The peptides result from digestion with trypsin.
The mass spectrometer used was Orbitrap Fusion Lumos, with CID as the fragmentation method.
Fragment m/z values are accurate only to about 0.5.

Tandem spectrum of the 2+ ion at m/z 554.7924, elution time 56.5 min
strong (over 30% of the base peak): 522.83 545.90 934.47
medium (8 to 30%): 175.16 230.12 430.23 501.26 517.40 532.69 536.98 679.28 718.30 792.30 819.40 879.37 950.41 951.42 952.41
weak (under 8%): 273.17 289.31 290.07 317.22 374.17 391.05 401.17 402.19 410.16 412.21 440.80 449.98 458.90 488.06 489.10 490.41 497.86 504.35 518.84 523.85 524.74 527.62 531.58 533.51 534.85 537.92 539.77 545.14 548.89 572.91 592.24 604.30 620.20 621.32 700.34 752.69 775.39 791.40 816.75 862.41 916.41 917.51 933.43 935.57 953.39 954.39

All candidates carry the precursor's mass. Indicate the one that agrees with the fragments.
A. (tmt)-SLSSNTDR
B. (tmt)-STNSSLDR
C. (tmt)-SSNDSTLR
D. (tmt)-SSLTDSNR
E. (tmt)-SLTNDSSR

A fits best. The counts of b and y ions that match are 13 for A, 9 for B, 4 for C, 7 for D and 8 for E.

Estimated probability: 99%
Peak annotations:
| m/z | ion |
|---|---|
| 175.16 | y1 |
| 290.07 | y2 |
| 592.24 | y5 |
| 679.28 | y6 |
| 792.30 | y7 |
| 317.22 | b1 |
| 430.23 | b2 |
| 517.40 | b3 |
| 604.30 | b4 |
| 718.30 | b5 |
| 819.40 | b6 |
| 934.47 | b7 |
| 273.17 | y2-NH3 |
| 374.17 | y3-NH3 |
| 775.39 | y7-NH3 |
| 412.21 | b2-H2O |
| 700.34 | b5-H2O |
| 916.41 | b7-H2O |
| 289.31 | a1 |
| 402.19 | a2 |
| 791.40 | a6 |
| 545.90 | prec-H2O^2 |
| 935.57 | b7+i |